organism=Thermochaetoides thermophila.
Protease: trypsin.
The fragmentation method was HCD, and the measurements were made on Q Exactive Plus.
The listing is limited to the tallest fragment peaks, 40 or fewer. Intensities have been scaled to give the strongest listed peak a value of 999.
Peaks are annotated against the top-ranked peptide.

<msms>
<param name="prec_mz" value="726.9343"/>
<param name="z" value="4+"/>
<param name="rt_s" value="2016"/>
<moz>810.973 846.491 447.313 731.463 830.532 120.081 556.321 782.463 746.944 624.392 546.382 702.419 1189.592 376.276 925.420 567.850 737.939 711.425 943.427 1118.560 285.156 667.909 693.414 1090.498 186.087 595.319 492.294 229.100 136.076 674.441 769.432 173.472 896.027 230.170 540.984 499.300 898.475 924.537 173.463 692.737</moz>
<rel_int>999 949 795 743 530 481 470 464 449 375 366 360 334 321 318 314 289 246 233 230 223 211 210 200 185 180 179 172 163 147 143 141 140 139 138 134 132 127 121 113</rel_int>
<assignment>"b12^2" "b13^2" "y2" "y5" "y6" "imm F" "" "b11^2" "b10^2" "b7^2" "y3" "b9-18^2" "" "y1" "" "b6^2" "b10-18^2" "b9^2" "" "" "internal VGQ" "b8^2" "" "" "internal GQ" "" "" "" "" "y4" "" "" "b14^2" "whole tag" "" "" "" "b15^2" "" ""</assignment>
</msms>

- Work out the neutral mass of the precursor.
  Multiplying (m/z − 1.00728) by 4 gives a neutral mass of 2903.708 Da.

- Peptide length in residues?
  It contains 23 residues.

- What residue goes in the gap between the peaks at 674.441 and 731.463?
  A residue mass of 57.021, that of glycine (G), matches the observed gap of 57.022.

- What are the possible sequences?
  [+229.1629]-K[+229.1629]GETIFISSAAGAVGQVVGQVAK[+229.1629]
Reliability: 99%

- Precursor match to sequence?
  The calculated m/z equals 726.9336; accordingly, the error equals +1.0 ppm.

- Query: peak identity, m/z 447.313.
  The peak at m/z 447.313 is the ion y2, which here means the last 2 residues (AK), charge 1+.